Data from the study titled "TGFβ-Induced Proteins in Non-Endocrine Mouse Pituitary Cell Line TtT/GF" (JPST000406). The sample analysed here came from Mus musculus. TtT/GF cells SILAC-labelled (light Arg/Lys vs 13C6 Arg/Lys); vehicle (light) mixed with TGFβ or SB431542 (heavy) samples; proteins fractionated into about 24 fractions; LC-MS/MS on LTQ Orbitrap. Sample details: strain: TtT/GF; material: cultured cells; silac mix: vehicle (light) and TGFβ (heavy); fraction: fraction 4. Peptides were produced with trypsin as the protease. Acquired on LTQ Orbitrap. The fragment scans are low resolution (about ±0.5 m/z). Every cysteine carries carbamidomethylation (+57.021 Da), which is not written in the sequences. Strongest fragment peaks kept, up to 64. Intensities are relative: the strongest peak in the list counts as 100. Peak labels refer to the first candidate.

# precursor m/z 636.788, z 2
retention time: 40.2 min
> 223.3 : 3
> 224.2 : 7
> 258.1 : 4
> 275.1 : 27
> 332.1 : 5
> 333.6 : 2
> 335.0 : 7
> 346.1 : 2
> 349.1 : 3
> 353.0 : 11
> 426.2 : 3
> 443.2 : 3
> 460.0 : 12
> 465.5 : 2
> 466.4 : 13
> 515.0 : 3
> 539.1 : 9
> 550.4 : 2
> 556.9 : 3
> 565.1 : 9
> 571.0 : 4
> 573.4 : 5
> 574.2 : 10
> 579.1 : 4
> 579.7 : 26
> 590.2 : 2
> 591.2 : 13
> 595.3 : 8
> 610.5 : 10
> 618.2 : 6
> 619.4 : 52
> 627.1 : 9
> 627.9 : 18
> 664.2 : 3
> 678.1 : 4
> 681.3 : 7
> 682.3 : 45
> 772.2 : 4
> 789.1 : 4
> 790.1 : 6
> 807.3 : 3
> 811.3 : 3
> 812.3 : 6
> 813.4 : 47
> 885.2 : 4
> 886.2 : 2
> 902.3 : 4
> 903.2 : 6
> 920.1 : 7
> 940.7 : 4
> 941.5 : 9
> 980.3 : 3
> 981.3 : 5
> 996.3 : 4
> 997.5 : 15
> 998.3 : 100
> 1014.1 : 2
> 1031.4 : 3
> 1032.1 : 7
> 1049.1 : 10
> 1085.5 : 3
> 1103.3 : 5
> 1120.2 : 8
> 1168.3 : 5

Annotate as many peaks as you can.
{"224.2": "y2 +AK[Label:13C(6)]", "353.0": "y3 +E", "466.4": "y4 +I", "595.3": "y5 +E", "682.3": "y6 +S", "813.4": "y7 +M", "941.5": "y8 +Q", "998.3": "y9 +G", "579.7": "y10 2+ +C", "275.1": "b2 +NC", "332.1": "b3 +G", "460.0": "b4 +Q", "591.2": "b5 +M", "678.1": "b6 +S", "807.3": "b7 +E", "1120.2": "b10 +IEA", "664.2": "y6-H2O", "981.3": "y9-NH3", "258.1": "b2-NH3", "443.2": "b4-NH3", "574.2": "b5-NH3", "789.1": "b7-H2O", "790.1": "b7-NH3", "902.3": "b8-H2O", "903.2": "b8-NH3", "1031.4": "b9-H2O", "627.9": "parent-H2O 2+"}

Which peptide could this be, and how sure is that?
1. NCGQMSEIEAK[Label:13C(6)] (0.99)

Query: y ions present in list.
y2, y3, y4, y5, y6, y7, y8, y9 and y10.

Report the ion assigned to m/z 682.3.
The signal at m/z 682.3 corresponds to y6, namely the last 6 residues (SEIEAK), charge 1+.